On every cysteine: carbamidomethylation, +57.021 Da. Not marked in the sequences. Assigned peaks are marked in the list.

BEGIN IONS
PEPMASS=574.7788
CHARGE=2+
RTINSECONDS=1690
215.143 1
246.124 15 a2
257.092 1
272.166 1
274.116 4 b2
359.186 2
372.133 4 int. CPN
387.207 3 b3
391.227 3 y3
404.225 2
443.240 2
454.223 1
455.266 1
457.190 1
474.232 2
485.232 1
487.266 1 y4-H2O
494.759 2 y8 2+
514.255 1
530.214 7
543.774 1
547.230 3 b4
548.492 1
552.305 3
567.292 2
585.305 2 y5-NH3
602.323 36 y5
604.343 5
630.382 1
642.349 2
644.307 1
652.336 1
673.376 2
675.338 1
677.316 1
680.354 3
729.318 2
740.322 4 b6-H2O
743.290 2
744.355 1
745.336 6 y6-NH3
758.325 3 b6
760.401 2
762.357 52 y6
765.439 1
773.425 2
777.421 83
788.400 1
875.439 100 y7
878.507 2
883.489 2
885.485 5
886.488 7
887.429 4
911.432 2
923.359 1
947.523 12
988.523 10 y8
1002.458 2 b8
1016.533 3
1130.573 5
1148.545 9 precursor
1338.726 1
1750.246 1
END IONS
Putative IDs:
#1 CILCPNPFK 0.99
Matched intensity: 58%; Termini: one end was not made by the enzyme; Order taken from the database: P5-N6, P7-F8

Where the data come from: Origin (species): Periconia digitata. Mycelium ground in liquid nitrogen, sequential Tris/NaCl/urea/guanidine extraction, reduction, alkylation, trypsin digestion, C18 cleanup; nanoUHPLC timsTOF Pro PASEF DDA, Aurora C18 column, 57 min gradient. The sample: strain: Y3 (CNCM I-4278); material: mycelium. Proteins were subjected to digestion with trypsin. Data were collected on timsTOF Pro.